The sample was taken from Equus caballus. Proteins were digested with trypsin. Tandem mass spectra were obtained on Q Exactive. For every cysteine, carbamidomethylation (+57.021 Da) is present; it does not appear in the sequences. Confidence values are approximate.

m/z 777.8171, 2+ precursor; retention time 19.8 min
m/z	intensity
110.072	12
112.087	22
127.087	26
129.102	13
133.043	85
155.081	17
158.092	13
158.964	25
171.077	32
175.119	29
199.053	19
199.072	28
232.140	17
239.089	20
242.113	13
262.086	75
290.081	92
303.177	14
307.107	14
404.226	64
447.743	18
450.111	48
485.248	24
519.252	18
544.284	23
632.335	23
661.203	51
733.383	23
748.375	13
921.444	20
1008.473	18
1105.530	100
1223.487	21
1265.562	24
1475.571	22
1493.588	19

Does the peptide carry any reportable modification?
No, none to report.

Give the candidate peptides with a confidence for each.
CECPSGMTLDATGR 0.90

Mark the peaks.
y11 1105.530
b2 290.081
a1 133.043
a2 262.086
y4 404.226
b3 450.111
y1 175.119
y12 1265.562
y7 733.383
y6 632.335
imm(R-NH3) 112.087
y9 921.444
y5 519.252
y10 1008.473
y2 232.140
y1-NH3 158.092
PSG internal 242.113

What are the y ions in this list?
y1, y2, y4, y5, y6, y7, y9, y10, y11 and y12.

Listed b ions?
b2 and b3.

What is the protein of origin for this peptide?
Fibrillin-1 (FBN1, F7CKI7), residues 938 to 951.